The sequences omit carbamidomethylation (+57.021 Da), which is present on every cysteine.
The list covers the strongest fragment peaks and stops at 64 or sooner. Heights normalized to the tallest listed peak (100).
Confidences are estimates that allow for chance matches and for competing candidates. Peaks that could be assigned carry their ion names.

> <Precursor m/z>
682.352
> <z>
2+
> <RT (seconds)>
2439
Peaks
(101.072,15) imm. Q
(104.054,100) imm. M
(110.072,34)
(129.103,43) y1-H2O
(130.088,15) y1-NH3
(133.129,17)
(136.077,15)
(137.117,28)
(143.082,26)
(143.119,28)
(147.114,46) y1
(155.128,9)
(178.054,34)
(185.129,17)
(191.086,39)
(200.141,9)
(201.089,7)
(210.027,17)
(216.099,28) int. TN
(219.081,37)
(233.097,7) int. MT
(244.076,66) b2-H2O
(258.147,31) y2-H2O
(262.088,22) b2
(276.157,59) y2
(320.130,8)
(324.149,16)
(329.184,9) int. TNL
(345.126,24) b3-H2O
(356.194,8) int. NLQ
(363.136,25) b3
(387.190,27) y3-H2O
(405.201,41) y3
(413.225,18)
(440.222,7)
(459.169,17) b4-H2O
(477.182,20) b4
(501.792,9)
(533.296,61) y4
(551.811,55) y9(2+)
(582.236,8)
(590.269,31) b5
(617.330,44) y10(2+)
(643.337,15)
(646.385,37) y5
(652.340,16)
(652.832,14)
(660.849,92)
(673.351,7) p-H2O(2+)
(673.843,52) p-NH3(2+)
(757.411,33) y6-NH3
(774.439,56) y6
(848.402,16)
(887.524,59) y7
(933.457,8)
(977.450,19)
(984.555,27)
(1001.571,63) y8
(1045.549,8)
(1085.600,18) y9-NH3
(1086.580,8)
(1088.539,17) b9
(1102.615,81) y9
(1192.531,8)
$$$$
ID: (carb)-SMTNLQIKEEK (prob. 0.99)
Chemical formula: C56H98N16O21S
Intensity explained: 66%
Cleavages seen: 10 of 10
Protein match: ATP-dependent RNA helicase DDX19A (DDX19A, Q9NUU7)
Measured neutral mass: 1362.689 Da

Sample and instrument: Organism(s): Homo sapiens. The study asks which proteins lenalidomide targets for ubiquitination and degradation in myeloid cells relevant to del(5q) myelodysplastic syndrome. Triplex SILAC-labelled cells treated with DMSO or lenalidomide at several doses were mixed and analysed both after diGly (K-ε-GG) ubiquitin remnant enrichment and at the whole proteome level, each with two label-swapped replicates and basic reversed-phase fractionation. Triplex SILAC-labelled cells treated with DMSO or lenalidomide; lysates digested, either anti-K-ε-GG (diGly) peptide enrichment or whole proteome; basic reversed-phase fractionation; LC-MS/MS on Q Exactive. The sample: extract: whole proteome; method: triplex SILAC (light/medium/heavy), basic reversed-phase fractionation, Q Exactive; silac mix: light DMSO, medium lenalidomide 1 uM, heavy lenalidomide 10 uM; fraction: 17. Proteolysis: trypsin. Fragmentation | HCD.